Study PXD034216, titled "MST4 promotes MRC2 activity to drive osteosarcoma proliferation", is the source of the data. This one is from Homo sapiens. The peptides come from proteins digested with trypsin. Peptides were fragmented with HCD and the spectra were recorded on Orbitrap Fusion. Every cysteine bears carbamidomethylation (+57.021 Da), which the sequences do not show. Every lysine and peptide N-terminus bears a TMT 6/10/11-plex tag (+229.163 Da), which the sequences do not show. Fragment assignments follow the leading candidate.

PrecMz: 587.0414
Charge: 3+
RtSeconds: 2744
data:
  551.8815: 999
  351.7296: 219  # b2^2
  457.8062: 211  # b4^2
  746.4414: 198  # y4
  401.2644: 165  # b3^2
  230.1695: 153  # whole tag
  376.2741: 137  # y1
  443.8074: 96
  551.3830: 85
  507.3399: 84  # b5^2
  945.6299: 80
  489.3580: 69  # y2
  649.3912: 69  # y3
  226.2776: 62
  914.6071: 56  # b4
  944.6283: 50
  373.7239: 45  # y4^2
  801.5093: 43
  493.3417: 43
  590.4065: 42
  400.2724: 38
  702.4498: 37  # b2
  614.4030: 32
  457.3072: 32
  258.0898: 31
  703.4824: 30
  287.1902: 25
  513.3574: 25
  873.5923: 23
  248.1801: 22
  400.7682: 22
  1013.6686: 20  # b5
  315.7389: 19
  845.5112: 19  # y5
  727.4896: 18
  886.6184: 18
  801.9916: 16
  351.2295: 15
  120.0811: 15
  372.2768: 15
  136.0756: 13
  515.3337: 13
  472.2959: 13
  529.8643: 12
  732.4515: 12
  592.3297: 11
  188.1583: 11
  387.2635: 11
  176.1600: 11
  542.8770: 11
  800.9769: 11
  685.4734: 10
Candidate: KDVLVPCLK - secure
PTMs: only the fixed ones
Elemental formula: C72[13C]12H146N15[15N]3O19S
Theoretical neutral mass: 1758.1046 Da
Precursor error: -1.3 ppm
Share of listed intensity explained: 42%
Cleavages seen: 7 of 8
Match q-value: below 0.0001
From protein: Next to BRCA1 gene 1 protein (NBR1, Q14596)
Residues: 427-435
Residues whose order the peaks leave open: K1-D2